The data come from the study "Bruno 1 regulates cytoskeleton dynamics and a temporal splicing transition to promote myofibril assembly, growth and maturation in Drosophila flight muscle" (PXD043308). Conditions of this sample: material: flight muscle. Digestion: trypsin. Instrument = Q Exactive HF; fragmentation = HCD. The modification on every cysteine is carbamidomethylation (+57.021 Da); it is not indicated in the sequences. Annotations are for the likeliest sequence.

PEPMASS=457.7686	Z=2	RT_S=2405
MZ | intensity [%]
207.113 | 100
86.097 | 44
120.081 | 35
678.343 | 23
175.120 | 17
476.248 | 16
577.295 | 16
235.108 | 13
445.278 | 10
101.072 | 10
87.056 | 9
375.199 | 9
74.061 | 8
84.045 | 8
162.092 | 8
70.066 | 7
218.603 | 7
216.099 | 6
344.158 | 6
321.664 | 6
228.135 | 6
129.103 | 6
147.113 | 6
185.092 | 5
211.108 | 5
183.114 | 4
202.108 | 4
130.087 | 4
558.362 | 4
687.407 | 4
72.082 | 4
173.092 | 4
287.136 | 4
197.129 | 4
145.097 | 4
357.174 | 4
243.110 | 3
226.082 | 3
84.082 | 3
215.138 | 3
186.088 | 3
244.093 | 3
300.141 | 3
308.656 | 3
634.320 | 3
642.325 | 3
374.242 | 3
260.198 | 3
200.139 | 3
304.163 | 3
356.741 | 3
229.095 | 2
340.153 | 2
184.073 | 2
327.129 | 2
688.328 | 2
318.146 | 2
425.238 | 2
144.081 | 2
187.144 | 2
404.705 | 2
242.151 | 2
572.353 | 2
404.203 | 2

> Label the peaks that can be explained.
  147.113 y1
  260.198 y2
  374.242 y3
  445.278 y4
  558.362 y5
  687.407 y6
  228.135 b2
  357.174 b3
  129.103 y1-H2O
  130.087 y1-NH3
  211.108 b2-NH3
  340.153 b3-NH3
  200.139 a2
  84.045 immonium E-H2O
  84.082 immonium K-NH3
  86.097 immonium L/I
  87.056 immonium N

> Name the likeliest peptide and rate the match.
1. LNEIANLK (prob. 99%)

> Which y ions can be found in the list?
y1, y2, y3, y4, y5 and y6.